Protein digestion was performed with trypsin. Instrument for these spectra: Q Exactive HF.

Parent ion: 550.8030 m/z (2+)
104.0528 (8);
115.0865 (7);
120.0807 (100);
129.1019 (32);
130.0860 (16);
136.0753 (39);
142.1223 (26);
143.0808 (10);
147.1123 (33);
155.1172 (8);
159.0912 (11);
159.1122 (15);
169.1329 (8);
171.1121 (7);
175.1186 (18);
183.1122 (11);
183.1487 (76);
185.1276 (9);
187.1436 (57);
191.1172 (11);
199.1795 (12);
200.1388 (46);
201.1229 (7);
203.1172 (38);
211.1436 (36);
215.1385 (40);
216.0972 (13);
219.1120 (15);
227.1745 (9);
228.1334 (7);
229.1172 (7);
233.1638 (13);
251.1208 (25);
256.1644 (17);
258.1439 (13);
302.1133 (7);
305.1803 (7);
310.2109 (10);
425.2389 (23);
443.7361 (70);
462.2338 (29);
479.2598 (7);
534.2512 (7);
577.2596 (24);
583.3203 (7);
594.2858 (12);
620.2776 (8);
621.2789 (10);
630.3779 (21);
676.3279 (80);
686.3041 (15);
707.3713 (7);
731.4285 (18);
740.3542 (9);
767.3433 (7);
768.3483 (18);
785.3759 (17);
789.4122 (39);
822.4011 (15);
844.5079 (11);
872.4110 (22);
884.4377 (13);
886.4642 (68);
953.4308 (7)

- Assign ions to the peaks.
  m/z 147.11: y1
m/z 462.23: y3
m/z 577.26: y4
m/z 676.33: y5
m/z 789.41: y6
m/z 886.46: y7
m/z 443.74: y7²⁺
m/z 215.14: b2
m/z 129.10: y1-H2O
m/z 130.09: y1-NH3
m/z 258.14: y2-H2O
m/z 187.14: a2
m/z 310.21: PIV internal
m/z 425.24: PIVD internal
m/z 740.35: PIVDWE internal
m/z 159.09: Imm-W

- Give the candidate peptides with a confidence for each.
  ITPIVDWEK [99%]

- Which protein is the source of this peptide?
  Uncharacterized protein LOC116293469 (LOC116293469, A0A6P8HLZ7, Actinia tenebrosa), residues 287 to 295.

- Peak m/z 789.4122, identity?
  The ion y6 accounts for m/z 789.4122: the last 6 residues (IVDWEK), charge 1+.

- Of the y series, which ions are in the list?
  y1, y3, y4, y5, y6 and y7.

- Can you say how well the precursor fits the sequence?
  The expected m/z is 550.8030, making the error +0.1 ppm.